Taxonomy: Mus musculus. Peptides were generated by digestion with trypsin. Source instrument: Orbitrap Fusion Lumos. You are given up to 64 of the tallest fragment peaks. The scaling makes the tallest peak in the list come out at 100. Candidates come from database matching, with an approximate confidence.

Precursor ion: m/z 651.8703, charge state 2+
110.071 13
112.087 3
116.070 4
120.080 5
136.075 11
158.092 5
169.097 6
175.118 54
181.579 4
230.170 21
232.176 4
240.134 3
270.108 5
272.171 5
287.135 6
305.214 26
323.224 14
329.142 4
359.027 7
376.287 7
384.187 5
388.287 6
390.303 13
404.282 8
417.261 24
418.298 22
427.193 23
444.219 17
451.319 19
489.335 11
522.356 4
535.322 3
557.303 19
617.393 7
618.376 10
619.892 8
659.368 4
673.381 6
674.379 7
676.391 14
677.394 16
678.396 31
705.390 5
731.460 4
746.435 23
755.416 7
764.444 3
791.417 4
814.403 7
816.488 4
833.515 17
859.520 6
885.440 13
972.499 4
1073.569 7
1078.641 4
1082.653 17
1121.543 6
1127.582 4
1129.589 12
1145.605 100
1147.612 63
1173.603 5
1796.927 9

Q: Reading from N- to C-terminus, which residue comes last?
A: Arginine, symbol R.

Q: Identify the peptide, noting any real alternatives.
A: (tmtpro)-LAGAELPGDR
Certainty: almost certain, 99%

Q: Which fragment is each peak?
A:
112.09 Imm-R-NH3
158.09 y1-NH3
175.12 y1
270.11 internal PGD
305.21 cleaved tag
390.30 a1
418.30 b1
427.19 y4-NH3
444.22 y4
489.34 b2
557.30 y5
617.39 b4
746.44 b5
814.40 y8
859.52 b6
885.44 y9
Probable second peptide in the scan: (tmtpro)-IAELC(cam)DDPK(tmtpro)ER (3+, m/z 652.02): b3 618.38, b4 731.46, y4 833.52, b7 1121.54